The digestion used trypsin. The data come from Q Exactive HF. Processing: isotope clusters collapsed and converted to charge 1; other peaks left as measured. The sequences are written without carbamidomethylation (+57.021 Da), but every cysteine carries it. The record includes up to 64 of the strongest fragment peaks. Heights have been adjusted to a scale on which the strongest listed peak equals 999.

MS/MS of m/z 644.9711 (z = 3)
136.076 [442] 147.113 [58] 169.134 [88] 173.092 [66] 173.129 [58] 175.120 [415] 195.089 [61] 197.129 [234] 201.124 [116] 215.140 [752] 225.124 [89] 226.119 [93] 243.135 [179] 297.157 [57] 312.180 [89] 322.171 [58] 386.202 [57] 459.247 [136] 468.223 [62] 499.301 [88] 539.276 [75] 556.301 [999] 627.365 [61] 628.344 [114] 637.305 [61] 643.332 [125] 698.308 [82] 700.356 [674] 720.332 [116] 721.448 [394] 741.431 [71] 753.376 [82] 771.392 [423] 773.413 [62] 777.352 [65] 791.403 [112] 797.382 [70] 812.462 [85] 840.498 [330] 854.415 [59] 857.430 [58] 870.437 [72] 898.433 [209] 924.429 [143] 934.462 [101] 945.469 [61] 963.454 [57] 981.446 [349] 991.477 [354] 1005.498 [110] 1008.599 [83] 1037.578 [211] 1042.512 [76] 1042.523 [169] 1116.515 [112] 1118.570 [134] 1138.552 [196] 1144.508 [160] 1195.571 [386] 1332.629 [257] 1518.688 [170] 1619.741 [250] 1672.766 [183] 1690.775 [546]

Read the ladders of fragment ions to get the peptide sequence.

Precursor (3+) at m/z 644.9711: neutral mass 1931.891 Da.

y series read C-terminus first; origin at water plus a proton (19.018):
y1 175.120: +156.102 = R
y2 312.180: +137.060 = H
y3 459.247: +147.067 = F
y4 556.301: +97.054 = P
y5 643.332: +87.031 = S
y6 700.356: +57.024 = G
y7 771.392: +71.036 = A
y8 934.462: +163.070 = Y
y9 991.477: +57.015 = G
y10 1138.552: +147.075 = F
y11 1195.571: +57.019 = G
y12 1332.629: +137.058 = H
y14 1518.688: +186.059 = possibly A + D, or E + G
y15 1619.741: +101.053 = T
y16 1690.775: +71.034 = A
From the final y ion to the whole peptide (MH+): 242.12 = possibly E + L/I, or K + N

That gives <242.12>AT<186.059>HGFGYAGSPFHR; these steps do not settle the rest.

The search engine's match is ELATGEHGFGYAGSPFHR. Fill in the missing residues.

- EL: calculated 242.127, observed 242.12
- GE: calculated 186.064, observed 186.059
Calculated mass 1931.891 Da; observed 1931.891 Da.

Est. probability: 0.99
Fragment ions:
- Y immonium, 136.076
- int(AT), 173.092
- y1, 175.120
- int(HG), 195.089
- a2, 215.140
- b2-18, 225.124
- b2, 243.135
- y2, 312.180
- y5^2, 322.171
- y7^2, 386.202
- y3, 459.247
- y4-17, 539.276
- y4, 556.301
- y5, 643.332
- y6, 700.356
- b7-18, 720.332
- y7-18, 753.376
- y7, 771.392
- b8-18, 777.352
- b9-18, 924.429
- y8, 934.462
- b10-18, 981.446
- y9, 991.477
- y10, 1138.552
- b11-18, 1144.508
- y11, 1195.571
- y12, 1332.629
- y14, 1518.688
- y15, 1619.741
- y16-18, 1672.766
- y16, 1690.775